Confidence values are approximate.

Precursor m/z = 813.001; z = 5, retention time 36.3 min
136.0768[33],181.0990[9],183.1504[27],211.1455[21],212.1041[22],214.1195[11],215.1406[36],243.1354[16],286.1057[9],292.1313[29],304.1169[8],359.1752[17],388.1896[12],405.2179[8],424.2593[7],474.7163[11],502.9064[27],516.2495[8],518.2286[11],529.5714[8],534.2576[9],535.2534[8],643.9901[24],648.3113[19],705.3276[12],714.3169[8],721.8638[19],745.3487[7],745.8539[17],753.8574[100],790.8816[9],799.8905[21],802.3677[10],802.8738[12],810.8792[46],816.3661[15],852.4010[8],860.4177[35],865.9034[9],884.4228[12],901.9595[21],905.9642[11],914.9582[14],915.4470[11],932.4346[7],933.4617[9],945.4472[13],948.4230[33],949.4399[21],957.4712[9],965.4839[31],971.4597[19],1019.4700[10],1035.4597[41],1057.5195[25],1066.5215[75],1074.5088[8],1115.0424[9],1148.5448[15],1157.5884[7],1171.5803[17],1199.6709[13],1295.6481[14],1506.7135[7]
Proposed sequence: EIYQPWHTFKDNVGISTDPIVNPNFISPHNFM(+15.99)MR
Confidence: 0.50
Other possibilities: EIYQPWHTFKDNVGISTDPIVNPNFISPHNFMM(+15.99)R [0.40]
Protein match: Adenylyl-sulfate reductase subunit alpha (aprA, A0A4P6HRV0)
Protein positions: 510-543
Measured neutral mass: 4059.969 Da
Fragment ions, taking the likeliest candidate:
714.3169  y5
948.4230  y7
474.7163  y7^2
1035.4597  y8
518.2286  y8^2
1148.5448  y9
648.3113  y10^2
705.3276  y11^2
1506.7135  y12
753.8574  y12^2
502.9064  y12^3
810.8792  y13^2
860.4177  y14^2
965.4839  y16^2
643.9901  y16^3
243.1354  b2
534.2576  b4
914.9582  b15^2
1066.5215  b18^2
1115.0424  b19^2
1171.5803  b20^2
884.4228  y7-CH4SO
971.4597  y8-CH4SO
745.3487  y12-NH3^2
802.3677  y13-NH3^2
388.1896  b3-H2O
516.2495  b4-H2O
905.9642  b15-H2O^2
1057.5195  b18-H2O^2
215.1406  a2
183.1504  int(PI-CO)
211.1455  int(PI)
212.1041  int(NP)
214.1195  int(NV)
286.1057  int(STD-H2O)
292.1313  int(YQ)
304.1169  int(STD)
359.1752  int(PNF)
405.2179  int(IYQ)
424.2593  int(PIVN)
136.0768  imm(Y)
802.8738  y13-NH3^2 isotope

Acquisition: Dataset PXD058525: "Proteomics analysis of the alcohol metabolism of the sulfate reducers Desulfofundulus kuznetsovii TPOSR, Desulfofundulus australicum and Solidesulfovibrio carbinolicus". Experimental condition: material: cells; genotype: wild type; treatment: electron donor: ethanol; dose: 20 mM; medium: sulfate basal medium with cobalt and vitamin B12; time: mid-exponential phase. Protease for the digest: trypsin. How were the spectra acquired? On Orbitrap Exploris 480, using HCD.